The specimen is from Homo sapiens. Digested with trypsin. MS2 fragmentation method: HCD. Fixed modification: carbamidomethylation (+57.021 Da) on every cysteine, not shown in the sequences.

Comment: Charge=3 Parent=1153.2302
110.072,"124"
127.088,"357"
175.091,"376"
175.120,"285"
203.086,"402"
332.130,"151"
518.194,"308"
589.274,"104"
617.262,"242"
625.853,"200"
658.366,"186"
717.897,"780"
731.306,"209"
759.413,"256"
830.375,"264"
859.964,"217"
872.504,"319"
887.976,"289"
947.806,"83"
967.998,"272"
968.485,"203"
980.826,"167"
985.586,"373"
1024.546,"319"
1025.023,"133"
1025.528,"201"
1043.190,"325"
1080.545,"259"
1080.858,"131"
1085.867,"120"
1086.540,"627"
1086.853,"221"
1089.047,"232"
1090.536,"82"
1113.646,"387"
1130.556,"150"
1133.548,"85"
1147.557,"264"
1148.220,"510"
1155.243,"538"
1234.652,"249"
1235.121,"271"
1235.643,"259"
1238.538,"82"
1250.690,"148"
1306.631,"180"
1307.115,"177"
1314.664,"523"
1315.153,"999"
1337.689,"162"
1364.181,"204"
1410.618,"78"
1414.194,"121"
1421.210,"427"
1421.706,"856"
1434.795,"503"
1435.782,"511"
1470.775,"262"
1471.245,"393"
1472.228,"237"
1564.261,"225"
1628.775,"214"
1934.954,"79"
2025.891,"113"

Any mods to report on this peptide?
Negative.

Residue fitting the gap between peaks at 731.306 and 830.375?
The observed gap, 99.069, agrees with the residue mass of valine (V), 99.068.

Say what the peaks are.
imm H 110.072, a2 175.091, y1 175.120, b2 203.086, b3 332.130, b5 518.194, b6 617.262, y10++ 625.853, y5 658.366, y12++ 717.897, b7 731.306, y6 759.413, b8 830.375, y7 872.504, y15++ 887.976, y16++ 967.998, y8 985.586, y17++ 1024.546, y18-NH3++ 1080.545, y27+++ 1085.867, y18++ 1089.047, y9 1113.646, precursor-NH3+++ 1147.557, y20++ 1234.652, y10 1250.690, y21++ 1314.664, y22++ 1364.181, b12 1410.618, y23++ 1421.210, y23++ 13C 1421.706, y12 1434.795, y16 1934.954

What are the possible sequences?
- AMEGEVNVCYKELCGPWPSHQLLTNQLQR (confidence 99%)